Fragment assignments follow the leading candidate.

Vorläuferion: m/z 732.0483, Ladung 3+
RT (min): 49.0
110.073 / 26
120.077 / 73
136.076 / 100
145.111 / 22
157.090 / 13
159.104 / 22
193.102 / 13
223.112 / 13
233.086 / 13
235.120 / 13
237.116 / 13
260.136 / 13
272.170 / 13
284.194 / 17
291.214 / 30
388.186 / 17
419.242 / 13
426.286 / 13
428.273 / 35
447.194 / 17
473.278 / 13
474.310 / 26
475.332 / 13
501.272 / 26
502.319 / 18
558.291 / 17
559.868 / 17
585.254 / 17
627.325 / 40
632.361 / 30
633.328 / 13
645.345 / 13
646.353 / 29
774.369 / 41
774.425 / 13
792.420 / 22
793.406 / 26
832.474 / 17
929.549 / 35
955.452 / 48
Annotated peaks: {"110.073": "imm H", "136.076": "imm Y", "145.111": "whole tag", "260.136": "b1", "291.214": "y1", "428.273": "y2", "473.278": "a3", "501.272": "b3", "558.291": "b4", "627.325": "b5-H2O", "632.361": "y4", "645.345": "b5", "832.474": "y6", "929.549": "y7", "955.452": "b7"}
Ranked matches:
1. [iTRAQ4plex]-DQIGSFYYFPSLGFHK[iTRAQ4plex] (0.99)
Modifications: an iTRAQ 4-plex tag on the N-terminus and an iTRAQ 4-plex tag on K16; Calculated monoisotopic mass: 2193.1139 Da

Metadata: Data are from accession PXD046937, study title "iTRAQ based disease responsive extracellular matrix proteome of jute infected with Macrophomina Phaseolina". The sample was sourced from Corchorus olitorius. The study asks how the extracellular matrix (cell wall) proteome of jute seedlings changes over time after infection with the stem rot fungus Macrophomina phaseolina. An uninfected control and samples taken at 24, 48 and 96 hours post infection were labelled with iTRAQ 4-plex, pooled, split by SCX into eight fractions and analysed by LC-MS/MS, with four biological replicates described. Experimental condition: run type: fraction series; material: seedling extracellular matrix; extract: CaCl2-extracted cell wall proteins; itraq mix: uninfected control (114), Macrophomina phaseolina infected 24 h (115), 48 h (116), 96 h (117); fraction: SCX fraction 3. The protein sample was treated with trypsin for digestion. MS used: TripleTOF 6600.